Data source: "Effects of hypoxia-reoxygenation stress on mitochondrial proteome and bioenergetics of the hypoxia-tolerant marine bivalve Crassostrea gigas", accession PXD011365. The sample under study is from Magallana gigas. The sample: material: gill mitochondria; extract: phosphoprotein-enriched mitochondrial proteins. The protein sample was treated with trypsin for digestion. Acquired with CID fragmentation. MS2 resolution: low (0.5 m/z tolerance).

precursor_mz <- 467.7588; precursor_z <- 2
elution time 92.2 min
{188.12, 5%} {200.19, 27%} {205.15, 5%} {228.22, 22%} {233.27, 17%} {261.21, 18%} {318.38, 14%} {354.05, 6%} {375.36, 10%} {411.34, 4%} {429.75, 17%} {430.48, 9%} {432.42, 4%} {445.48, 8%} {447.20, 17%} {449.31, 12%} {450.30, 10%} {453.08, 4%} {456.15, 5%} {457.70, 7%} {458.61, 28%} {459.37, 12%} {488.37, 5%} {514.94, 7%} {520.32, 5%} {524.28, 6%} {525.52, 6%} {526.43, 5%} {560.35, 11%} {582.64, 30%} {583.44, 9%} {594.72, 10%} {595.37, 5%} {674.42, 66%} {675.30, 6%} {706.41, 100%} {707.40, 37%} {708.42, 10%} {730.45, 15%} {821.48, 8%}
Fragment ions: 205.15 y1 | 447.20 y3 | 560.35 y4 | 674.42 y5 | 821.48 y6 | 411.34 y6^2 | 261.21 b2 | 375.36 b3 | 488.37 b4 | 730.45 b6 | 188.12 y1-NH3 | 233.27 a2 | 458.61 precursor-H2O^2 | 675.30 y5 13C
Possible identities: {"IFNINKW": "confident"}
PTMs: none; Calculated mass: 933.5072 Da; Precursor error: -4.5 ppm; Precursor neutral mass: 933.503 Da